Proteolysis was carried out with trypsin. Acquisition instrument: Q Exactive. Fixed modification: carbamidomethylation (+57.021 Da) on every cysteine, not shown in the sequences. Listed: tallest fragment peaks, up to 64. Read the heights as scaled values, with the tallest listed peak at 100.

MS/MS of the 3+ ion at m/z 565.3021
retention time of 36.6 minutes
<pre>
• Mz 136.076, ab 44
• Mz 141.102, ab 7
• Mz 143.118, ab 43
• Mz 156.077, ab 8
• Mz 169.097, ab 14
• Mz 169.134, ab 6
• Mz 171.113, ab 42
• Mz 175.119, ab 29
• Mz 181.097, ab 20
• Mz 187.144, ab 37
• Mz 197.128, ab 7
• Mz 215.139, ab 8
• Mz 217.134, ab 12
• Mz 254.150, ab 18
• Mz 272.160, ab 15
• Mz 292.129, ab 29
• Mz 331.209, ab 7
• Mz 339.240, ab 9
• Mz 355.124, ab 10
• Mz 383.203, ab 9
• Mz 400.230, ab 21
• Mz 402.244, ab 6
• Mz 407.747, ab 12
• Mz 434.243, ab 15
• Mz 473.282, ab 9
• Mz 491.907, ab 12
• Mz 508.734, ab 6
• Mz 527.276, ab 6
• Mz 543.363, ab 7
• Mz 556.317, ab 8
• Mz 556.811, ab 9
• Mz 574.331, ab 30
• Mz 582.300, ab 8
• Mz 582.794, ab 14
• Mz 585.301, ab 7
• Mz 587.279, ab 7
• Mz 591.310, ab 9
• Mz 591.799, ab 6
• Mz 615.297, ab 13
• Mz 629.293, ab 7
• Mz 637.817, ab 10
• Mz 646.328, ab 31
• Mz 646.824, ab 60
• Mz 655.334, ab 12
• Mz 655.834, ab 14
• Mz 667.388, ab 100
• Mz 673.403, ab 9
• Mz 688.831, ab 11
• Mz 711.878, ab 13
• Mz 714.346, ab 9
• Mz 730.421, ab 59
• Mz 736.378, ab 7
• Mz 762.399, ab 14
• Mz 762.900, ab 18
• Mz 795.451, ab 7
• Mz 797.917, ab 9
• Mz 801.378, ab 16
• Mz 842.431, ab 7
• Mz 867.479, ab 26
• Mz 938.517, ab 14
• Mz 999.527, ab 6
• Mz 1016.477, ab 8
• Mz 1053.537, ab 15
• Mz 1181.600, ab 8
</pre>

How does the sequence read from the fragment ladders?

A neutral mass of 1692.884 Da follows from the precursor at m/z 565.3021 with charge 3+.

y ions: C-terminus first, starting mass water plus a proton (19.018):
y1 175.119: +156.101 = R
y ion 331.209: +156.090 = perhaps R, or G + V (order unknown)
y ion 402.244: +71.035 = A
y ion 473.282: +71.038 = A
y ion 574.331: +101.049 = T
y ion 673.403: +99.072 = V
y ion 730.421: +57.018 = G
y ion 867.479: +137.058 = H
y ion 938.517: +71.038 = A
y ion 1053.537: +115.020 = D
y ion 1181.600: +128.063 = Q
Delta (MH+ - last y): 512.29 = a stretch that the mass alone does not identify

The b series is read from the N-terminus and starts from a proton (1.007):
b2 171.113: +170.106 = perhaps A + V, or G + L/I (order unknown)
b3 272.160: +101.047 = T

Across the two ladders, b 272.160 to the complement of y 1181.600: 241.14 = perhaps L/I + Q (order unknown)

That gives (170.106 Da)T(241.14 Da)QDAHGVTAA(156.090 Da)R; these steps do not settle the rest.

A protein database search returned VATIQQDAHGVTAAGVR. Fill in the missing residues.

170.106 Da is VA, whose residues add up to 170.106.
241.14 Da is IQ, whose residues add up to 241.143.
156.090 Da is GV, whose residues add up to 156.090.
The peptide's calculated mass is 1692.891 Da.

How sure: confident, 99%
Assignments: 143.118 is a2+, 171.113 is b2+, 175.119 is y1+, 187.144 is internal TI-CO, 197.128 is internal TI-H2O, 215.139 is internal TI, 254.150 is b3-H2O+, 272.160 is b3+, 331.209 is y3+, 402.244 is y4+, 434.243 is y9++, 473.282 is y5+, 527.276 is y11++, 556.317 is y6-H2O+, 574.331 is y6+, 582.300 is y12-H2O++, 582.794 is y12-NH3++, 591.310 is y12++, 646.328 is y13-H2O++, 655.334 is y13++, 655.834 is y13++ iso1, 673.403 is y7+, 711.878 is y14++, 730.421 is y8+, 762.399 is y15++, 762.900 is y15++ iso1, 797.917 is y16++, 867.479 is y9+, 938.517 is y10+, 1053.537 is y11+, 1181.600 is y12+